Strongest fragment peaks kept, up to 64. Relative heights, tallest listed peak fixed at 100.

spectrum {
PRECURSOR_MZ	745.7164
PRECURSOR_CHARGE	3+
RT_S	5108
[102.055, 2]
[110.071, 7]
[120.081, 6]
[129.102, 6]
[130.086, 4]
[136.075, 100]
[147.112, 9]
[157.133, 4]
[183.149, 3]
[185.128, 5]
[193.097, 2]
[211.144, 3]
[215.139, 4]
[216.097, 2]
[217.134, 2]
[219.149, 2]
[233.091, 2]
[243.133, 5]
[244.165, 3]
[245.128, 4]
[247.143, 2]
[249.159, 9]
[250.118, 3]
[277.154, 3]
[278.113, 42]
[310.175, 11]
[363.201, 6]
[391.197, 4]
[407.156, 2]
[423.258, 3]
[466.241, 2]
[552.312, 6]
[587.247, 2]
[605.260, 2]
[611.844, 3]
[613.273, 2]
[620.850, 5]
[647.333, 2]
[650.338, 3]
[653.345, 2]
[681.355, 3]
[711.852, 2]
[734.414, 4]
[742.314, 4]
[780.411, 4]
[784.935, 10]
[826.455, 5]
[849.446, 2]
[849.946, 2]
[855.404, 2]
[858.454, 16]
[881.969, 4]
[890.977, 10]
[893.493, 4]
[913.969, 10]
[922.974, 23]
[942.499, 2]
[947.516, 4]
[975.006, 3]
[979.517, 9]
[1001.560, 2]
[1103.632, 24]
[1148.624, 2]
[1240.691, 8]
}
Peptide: GGYLEM[Oxidation]TNIHPLIVEELYK - high, 99%
PTMs: oxidation on M6 | Chemical formula: C102H159N23O31S | Cleavages seen: 12 of 18 | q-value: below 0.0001 | Organism: Marchantia polymorpha | Residues whose order the peaks leave open: G1-Y3, N8-I9, P11-L12, V14-E16
Peak annotations: {"102.055": "imm. E", "110.071": "imm. H", "129.102": "y1-H2O", "130.086": "y1-NH3", "136.075": "imm. Y", "147.112": "y1", "183.149": "PL-CO internal", "211.144": "PL internal", "215.139": "LE-CO internal", "216.097": "TN internal", "243.133": "LE internal", "249.159": "YL-CO internal", "250.118": "a3", "277.154": "YL internal", "278.113": "b3", "310.175": "y2", "363.201": "a4", "391.197": "b4", "423.258": "y3", "466.241": "TNIH internal", "611.844": "y10-H2O^2", "620.850": "y10^2", "653.345": "y16^3", "734.414": "y12^2", "780.411": "y6", "784.935": "y13^2", "826.455": "y14-CH4SO^2", "849.446": "y14-H2O^2", "849.946": "y14-NH3^2", "858.454": "y14^2", "890.977": "y15-CH4SO^2", "893.493": "y7", "913.969": "y15-H2O^2", "922.974": "y15^2", "947.516": "y16-CH4SO^2", "979.517": "y16^2", "1103.632": "y9", "1240.691": "y10"}

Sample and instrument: The specimen is from Marchantia polymorpha. Experimental condition: run type: fraction series; material: thallus with rhizoids; pooled conditions: Tak-1, Tak-2, Mpfer-1, Mpmri-1; extract: strong cation exchange fractionation; fraction: SCX fraction 8. Proteolysis was carried out with trypsin. Which instrument and fragmentation? Q Exactive Plus and HCD.